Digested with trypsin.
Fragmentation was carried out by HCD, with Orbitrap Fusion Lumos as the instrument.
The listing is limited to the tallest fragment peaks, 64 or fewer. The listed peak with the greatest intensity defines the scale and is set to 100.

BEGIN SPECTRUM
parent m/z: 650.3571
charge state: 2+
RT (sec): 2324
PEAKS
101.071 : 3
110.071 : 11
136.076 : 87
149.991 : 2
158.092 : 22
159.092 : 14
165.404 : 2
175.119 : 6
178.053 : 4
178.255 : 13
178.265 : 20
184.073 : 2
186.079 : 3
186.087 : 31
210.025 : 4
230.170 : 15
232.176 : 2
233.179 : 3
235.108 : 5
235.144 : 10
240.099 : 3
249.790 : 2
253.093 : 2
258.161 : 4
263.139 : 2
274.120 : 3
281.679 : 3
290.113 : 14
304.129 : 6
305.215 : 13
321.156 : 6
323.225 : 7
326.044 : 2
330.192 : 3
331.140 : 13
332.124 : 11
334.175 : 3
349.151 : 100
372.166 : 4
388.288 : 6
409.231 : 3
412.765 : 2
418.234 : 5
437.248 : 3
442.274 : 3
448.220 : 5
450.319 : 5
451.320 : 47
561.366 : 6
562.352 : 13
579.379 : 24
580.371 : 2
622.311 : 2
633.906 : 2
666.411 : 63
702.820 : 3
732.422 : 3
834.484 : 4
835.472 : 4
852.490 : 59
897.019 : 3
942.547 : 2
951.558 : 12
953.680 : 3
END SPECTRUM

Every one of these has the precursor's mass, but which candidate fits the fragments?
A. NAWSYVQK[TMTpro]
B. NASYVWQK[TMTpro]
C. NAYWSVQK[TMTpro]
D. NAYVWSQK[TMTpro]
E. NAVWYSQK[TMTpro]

NAYVWSQK[TMTpro], choice D. A count of matched b and y ions gives 4 for A, 3 for B, 5 for C, 8 for D and 4 for E.

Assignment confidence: almost certain
Fragment assignments:
451.320  y1
579.379  y2
666.411  y3
852.490  y4
951.558  y5
186.087  b2
349.151  b3
448.220  b4
561.366  y2-H2O
562.352  y2-NH3
834.484  y4-H2O
835.472  y4-NH3
418.234  y4-NH3 2+
331.140  b3-H2O
332.124  b3-NH3
158.092  a2
321.156  a3
235.108  internal AY
235.144  internal YV-CO
263.139  internal YV
274.120  internal WS
334.175  internal AYV
101.071  Q immonium
136.076  Y immonium
159.092  W immonium
305.215  cleaved tag